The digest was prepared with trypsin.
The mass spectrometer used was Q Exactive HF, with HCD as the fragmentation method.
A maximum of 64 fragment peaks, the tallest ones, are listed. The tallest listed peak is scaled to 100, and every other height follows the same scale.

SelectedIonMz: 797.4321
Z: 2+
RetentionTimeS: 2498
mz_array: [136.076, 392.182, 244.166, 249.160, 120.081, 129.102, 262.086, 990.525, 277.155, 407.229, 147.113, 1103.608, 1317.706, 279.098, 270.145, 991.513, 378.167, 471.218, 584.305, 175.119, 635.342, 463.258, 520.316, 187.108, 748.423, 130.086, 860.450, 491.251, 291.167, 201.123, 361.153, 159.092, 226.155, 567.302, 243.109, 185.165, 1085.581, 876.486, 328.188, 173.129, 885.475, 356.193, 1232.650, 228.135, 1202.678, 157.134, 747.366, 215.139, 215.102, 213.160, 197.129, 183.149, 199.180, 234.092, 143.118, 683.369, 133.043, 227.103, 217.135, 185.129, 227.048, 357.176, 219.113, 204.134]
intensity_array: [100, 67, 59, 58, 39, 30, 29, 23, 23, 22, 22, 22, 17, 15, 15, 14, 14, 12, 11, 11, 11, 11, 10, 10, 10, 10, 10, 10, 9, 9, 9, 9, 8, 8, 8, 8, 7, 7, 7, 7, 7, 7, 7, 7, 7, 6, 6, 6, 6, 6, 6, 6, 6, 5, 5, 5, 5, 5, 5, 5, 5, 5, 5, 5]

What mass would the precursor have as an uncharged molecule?
It comes to 1592.850 Da, via (m/z − 1.00728) × 2.

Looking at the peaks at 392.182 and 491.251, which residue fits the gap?
A gap of 99.069 fits valine (V), residue mass 99.068.

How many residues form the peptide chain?
It has 13 residues.

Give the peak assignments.
129.102 = y1-H2O | 130.086 = y1-NH3 | 136.076 = imm Y | 147.113 = y1 | 185.165 = VL-CO internal | 187.108 = DV-CO internal | 213.160 = VL internal | 215.102 = DV internal | 226.155 = y2-H2O | 228.135 = LN internal | 243.109 = NQ internal | 244.166 = y2 | 249.160 = a2 | 277.155 = b2 | 279.098 = YD internal | 328.188 = DVL internal | 356.193 = LNQ internal | 357.176 = QLD internal | 378.167 = YDV internal | 392.182 = b3 | 407.229 = y3 | 463.258 = a4 | 471.218 = NQLD internal | 491.251 = b4 | 520.316 = y4 | 635.342 = y5 | 748.423 = y6 | 876.486 = y7 | 990.525 = y8 | 1103.608 = y9 | 1202.678 = y10 | 1317.706 = y11

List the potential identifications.
IYDVLNQLDLYPK [0.99]

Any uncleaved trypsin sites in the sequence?
No.

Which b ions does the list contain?
b2, b3 and b4.